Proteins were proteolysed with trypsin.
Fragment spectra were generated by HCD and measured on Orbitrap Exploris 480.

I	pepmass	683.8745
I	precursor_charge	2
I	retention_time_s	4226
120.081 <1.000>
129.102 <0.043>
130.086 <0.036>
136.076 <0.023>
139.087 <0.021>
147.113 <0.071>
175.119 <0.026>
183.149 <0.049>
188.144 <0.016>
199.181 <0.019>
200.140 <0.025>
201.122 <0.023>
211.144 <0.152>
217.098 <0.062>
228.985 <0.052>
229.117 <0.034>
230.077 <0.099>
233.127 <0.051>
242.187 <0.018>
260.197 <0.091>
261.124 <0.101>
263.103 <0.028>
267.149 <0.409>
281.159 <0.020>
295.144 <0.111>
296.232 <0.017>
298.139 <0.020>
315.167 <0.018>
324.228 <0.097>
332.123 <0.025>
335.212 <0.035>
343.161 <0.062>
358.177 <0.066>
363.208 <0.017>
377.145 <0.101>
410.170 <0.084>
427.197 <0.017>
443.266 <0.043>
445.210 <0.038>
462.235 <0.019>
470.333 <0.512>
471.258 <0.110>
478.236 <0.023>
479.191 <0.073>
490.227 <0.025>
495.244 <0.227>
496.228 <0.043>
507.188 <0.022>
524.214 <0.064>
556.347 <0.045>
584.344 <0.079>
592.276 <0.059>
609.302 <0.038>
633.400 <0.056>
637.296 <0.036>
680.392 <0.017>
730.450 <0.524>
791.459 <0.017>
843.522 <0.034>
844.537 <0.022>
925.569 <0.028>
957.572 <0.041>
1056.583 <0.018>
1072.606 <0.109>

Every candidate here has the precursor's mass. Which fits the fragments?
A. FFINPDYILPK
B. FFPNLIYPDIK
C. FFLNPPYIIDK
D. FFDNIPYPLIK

Selected: D, FFDNIPYPLIK.

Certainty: secure, 99%
Peak annotations:
147.113: y1
260.197: y2
470.333: y4
633.400: y5
730.450: y6
957.572: y8
1072.606: y9
295.144: b2
410.170: b3
524.214: b4
637.296: b5
129.102: y1-H2O
130.086: y1-NH3
242.187: y2-H2O
507.188: b4-NH3
267.149: a2
609.302: a5
183.149: internal IP-CO
211.144: internal IP
230.077: internal DN
233.127: internal PY-CO
261.124: internal PY
263.103: internal FD
324.228: internal PLI
343.161: internal DNI
358.177: internal PYP
377.145: internal FDN
471.258: internal IPYP
490.227: internal FDNI
584.344: internal PYPLI
120.081: immonium F
136.076: immonium Y